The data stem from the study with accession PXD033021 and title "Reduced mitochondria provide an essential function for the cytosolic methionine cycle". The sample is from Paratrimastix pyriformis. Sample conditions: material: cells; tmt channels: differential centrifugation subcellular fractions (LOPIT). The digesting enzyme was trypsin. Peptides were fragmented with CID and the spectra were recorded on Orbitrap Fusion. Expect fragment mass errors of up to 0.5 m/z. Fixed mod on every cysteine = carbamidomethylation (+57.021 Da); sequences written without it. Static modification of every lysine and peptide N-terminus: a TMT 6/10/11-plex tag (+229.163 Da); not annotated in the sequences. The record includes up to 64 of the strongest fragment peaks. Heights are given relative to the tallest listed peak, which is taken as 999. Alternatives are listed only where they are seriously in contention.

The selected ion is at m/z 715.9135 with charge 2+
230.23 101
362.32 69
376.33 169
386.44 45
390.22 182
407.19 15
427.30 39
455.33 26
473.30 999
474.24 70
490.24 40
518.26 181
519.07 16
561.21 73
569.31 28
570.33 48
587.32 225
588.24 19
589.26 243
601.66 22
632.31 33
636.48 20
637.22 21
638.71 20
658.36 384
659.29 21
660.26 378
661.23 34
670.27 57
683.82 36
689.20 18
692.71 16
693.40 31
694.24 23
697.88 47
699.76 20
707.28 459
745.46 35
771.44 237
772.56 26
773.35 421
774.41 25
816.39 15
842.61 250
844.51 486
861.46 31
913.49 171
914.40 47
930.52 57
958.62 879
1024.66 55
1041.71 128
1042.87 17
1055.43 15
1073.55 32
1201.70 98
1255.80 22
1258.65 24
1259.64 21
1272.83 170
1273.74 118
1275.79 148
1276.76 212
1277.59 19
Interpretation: CQAALANPK
Confidence: secure
Modified residues: only the fixed ones
Chemical formula: C56[13C]8H109N15[15N]2O17S
Theoretical neutral mass: 1429.8117 Da
Matched intensity: 83%
Backbone bonds with an ion: 8 of 8
Protein: Transmembrane 9 superfamily member (PAPYR_7008, A0ABQ8UI02)
Location: 247-255
Neutral mass: 1429.812 Da
Order taken from the database: none
Explained peaks:
230.23 101 none
362.32 69 a1+
376.33 169 y1+
386.44 45 y5++
390.22 182 b1+
407.19 15 none
427.30 39 none
455.33 26 y2-H2O+
473.30 999 y2+
474.24 70 y2+ M+1
490.24 40 a2+
518.26 181 b2+
519.07 16 b2+ M+1
561.21 73 a3+
569.31 28 y3-H2O+
570.33 48 y3-NH3+
587.32 225 y3+
588.24 19 y3+ M+1
589.26 243 b3+
601.66 22 none
632.31 33 a4+
636.48 20 none
637.22 21 none
638.71 20 none
658.36 384 y4+
659.29 21 y4+ M+1
660.26 378 b4+
661.23 34 b4+ M+1
670.27 57 none
683.82 36 none
689.20 18 none
692.71 16 none
693.40 31 none
694.24 23 none
697.88 47 none
699.76 20 none
707.28 459 precursor-H2O++
745.46 35 a5+
771.44 237 y5+
772.56 26 y5+ M+1
773.35 421 b5+
774.41 25 b5+ M+1
816.39 15 none
842.61 250 y6+
844.51 486 b6+
861.46 31 none
913.49 171 y7+
914.40 47 y7+ M+1
930.52 57 a7+
958.62 879 b7+
1024.66 55 y8-NH3+
1041.71 128 y8+
1042.87 17 y8+ M+1
1055.43 15 b8+
1073.55 32 none
1201.70 98 none
1255.80 22 none
1258.65 24 none
1259.64 21 none
1272.83 170 none
1273.74 118 none
1275.79 148 none
1276.76 212 none
1277.59 19 none